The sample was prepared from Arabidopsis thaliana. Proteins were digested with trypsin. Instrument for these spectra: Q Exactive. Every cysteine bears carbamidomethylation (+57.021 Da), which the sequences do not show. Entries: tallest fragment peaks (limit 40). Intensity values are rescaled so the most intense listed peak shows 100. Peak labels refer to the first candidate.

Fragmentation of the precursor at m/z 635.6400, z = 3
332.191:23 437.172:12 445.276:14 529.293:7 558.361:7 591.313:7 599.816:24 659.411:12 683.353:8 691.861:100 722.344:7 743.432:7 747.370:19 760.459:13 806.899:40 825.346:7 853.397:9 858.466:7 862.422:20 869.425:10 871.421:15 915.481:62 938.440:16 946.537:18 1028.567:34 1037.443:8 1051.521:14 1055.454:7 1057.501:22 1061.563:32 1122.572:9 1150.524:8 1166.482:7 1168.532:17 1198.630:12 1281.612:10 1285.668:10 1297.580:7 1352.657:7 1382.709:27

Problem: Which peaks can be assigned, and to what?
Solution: 332.191 [y3], 445.276 [y4], 558.361 [y5], 599.816 [y10++], 659.411 [y6], 683.353 [y12-NH3++], 691.861 [y12++], 743.432 [y7-NH3], 747.370 [y13-H2O++], 760.459 [y7], 806.899 [y14++], 862.422 [y15-H2O++], 871.421 [y15++], 946.537 [y8], 1061.563 [y9], 1198.630 [y10], 1285.668 [y11], 1382.709 [y12]

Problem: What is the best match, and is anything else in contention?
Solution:
1. YETEPSHDWTTLIANK - 0.99

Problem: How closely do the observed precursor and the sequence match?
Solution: The mass error is +1.6 ppm, as the calculated m/z is 635.6390.

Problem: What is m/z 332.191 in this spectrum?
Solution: m/z 332.191 is labelled y3, which refers to the last 3 residues (ANK), charge 1+.